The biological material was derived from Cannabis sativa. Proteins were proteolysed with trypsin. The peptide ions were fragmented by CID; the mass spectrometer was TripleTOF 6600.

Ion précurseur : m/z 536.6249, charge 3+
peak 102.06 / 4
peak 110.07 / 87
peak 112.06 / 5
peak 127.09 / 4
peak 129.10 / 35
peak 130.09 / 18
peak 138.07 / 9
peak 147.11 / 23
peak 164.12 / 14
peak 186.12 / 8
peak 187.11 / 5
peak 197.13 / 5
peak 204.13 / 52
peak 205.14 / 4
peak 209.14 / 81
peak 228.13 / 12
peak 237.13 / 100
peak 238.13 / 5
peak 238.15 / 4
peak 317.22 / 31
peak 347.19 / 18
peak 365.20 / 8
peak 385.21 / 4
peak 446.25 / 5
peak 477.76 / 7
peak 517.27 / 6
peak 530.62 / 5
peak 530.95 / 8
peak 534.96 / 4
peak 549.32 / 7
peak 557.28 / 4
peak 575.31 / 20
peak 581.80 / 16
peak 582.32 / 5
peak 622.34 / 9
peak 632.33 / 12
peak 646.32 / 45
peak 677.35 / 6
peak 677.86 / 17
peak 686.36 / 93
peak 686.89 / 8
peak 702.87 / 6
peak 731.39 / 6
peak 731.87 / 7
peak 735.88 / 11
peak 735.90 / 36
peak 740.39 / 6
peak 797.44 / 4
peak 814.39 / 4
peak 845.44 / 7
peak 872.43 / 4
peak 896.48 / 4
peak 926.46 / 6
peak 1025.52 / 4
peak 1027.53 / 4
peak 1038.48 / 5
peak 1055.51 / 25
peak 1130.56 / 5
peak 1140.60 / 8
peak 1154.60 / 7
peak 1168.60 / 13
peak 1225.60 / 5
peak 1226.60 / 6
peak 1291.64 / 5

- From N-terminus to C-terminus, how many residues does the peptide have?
  The peptide is 14 residues long.

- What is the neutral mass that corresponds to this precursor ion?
  Multiplying (m/z − 1.00728) by 3 gives a neutral mass of 1606.853 Da.

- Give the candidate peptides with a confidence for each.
  HVQLAVRNDEELGK
How sure: 99%

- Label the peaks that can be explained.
  147.11 (y1), 204.13 (y2), 317.22 (y3), 575.31 (y5), 1130.56 (y10), 622.34 (y11 2+), 686.36 (y12 2+), 735.90 (y13 2+), 237.13 (b2), 365.20 (b3), 549.32 (b5), 517.27 (b9 2+), 581.80 (b10 2+), 1291.64 (b11), 646.32 (b11 2+), 702.87 (b12 2+), 731.39 (b13 2+), 129.10 (y1-H2O), 130.09 (y1-NH3), 186.12 (y2-H2O), 187.11 (y2-NH3), 557.28 (y5-H2O), 677.35 (y12-H2O 2+), 677.86 (y12-NH3 2+), 347.19 (b3-H2O), 209.14 (a2), 530.62 (parent-H2O 3+), 530.95 (parent-NH3 3+), 228.13 (int VQ), 102.06 (Imm-E), 110.07 (Imm-H)

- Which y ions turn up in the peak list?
  y1, y2, y3, y5, y10, y11, y12 and y13.

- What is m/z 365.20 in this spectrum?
  m/z 365.20 is identified as b3, representing the first 3 residues (HVQ), charge 1+.

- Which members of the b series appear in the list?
  b2, b3, b5, b9, b10, b11, b12 and b13.